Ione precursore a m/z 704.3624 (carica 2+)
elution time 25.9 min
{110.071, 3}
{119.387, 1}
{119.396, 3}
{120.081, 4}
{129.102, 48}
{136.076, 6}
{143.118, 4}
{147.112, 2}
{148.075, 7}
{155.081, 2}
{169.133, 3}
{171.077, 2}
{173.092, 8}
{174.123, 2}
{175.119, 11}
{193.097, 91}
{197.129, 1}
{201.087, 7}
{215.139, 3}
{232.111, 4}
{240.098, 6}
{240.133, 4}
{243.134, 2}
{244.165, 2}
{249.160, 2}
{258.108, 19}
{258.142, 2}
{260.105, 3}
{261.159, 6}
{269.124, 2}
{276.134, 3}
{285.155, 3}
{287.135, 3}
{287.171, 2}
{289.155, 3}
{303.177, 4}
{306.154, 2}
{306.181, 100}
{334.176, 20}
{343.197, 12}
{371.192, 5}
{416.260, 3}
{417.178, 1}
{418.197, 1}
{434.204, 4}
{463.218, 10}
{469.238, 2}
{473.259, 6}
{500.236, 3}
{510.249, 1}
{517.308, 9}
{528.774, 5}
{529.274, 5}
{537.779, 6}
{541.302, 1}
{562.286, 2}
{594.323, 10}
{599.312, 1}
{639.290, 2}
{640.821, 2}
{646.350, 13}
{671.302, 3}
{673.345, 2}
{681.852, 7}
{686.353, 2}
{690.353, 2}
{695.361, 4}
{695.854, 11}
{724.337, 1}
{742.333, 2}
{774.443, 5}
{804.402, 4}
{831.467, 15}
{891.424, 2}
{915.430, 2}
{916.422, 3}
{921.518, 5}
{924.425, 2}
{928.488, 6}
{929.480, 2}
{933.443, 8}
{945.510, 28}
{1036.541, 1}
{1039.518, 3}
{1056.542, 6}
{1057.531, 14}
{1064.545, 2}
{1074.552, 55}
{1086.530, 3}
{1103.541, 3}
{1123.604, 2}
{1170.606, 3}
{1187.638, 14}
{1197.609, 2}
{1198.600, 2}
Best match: [Carbamidomethyl]-YLENGKETLQR (0.65)
Observed mass: 1406.710 Da
Annotation:
m/z 136.076: imm(Y)
m/z 175.119: y1
m/z 193.097: a1
m/z 197.129: internal-TL-H2O
m/z 215.139: internal-TL
m/z 243.134: internal-LE
m/z 303.177: y2
m/z 306.181: a2
m/z 334.176: b2
m/z 343.197: internal-TLQ
m/z 416.260: y3
m/z 463.218: b3
m/z 473.259: y8 2+
m/z 517.308: y4
m/z 528.774: y9-H2O 2+
m/z 529.274: y9-H2O 2+ iso1
m/z 537.779: y9 2+
m/z 594.323: y10 2+
m/z 646.350: y5
m/z 695.361: precursor-H2O 2+
m/z 695.854: precursor-NH3 2+
m/z 774.443: y6
m/z 831.467: y7
m/z 891.424: b7
m/z 928.488: y8-NH3
m/z 945.510: y8
m/z 1056.542: y9-H2O
m/z 1057.531: y9-NH3
m/z 1074.552: y9
m/z 1170.606: y10-NH3
m/z 1187.638: y10

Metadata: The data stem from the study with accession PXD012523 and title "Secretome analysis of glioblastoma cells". The sample under study is from Homo sapiens. The study asks which proteins glioblastoma cells secrete under hypoxia in a PERK-dependent way. Conditioned serum-free media from LN308 cells were collected after 72 h under hypoxia or normoxia, with or without the PERK inhibitor GSK2606414, and analysed by label-free shotgun proteomics. Sample conditions: strain: LN308 glioblastoma cell line; material: conditioned medium (secretome); medium: serum-free DMEM; extract: ethanol-precipitated proteins, tryptic digest. Proteolysis was carried out with trypsin. Instrument: Q Exactive (fragmentation by HCD).